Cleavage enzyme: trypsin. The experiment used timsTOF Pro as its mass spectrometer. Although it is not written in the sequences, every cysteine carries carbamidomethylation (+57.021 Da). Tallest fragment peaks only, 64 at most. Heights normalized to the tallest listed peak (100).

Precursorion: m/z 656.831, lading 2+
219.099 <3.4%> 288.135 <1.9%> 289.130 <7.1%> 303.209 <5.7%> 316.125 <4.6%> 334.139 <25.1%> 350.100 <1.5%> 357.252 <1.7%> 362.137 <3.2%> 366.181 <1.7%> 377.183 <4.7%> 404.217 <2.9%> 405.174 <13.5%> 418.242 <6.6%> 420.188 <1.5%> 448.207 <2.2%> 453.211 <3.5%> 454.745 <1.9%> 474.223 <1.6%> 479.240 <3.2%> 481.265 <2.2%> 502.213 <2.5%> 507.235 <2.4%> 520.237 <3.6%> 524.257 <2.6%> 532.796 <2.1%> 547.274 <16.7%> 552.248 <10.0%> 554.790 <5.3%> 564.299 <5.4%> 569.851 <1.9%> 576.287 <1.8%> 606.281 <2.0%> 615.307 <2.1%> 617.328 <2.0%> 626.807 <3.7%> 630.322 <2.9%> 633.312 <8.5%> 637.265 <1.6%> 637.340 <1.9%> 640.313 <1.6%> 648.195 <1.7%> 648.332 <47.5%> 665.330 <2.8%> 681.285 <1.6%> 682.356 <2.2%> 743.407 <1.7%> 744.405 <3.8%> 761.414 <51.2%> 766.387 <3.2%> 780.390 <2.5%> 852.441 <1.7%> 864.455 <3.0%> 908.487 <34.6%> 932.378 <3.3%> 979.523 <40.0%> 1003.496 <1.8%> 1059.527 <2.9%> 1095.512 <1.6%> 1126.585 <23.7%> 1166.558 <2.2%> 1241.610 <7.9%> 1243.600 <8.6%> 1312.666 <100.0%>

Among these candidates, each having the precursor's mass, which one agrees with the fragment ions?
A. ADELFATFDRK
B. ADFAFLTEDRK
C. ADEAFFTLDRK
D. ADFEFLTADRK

Answer: B
b and y ions with a match: 5 for A, 16 for B, 6 for C and 7 for D.

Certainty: high, 99%
Interpreted peaks: 303.209: y2, 316.125: b3-18, 334.139: b3, 366.181: internal FAF, 377.183: a4, 405.174: b4, 418.242: y3, 454.745: y7^2+, 481.265: y8-18^2+, 547.274: y4, 552.248: b5, 554.790: y9-18^2+, 630.322: y5-18, 648.332: y5, 665.330: b6, 743.407: y6-18, 761.414: y6, 766.387: b7, 908.487: y7, 979.523: y8, 1126.585: y9, 1166.558: b10, 1241.610: y10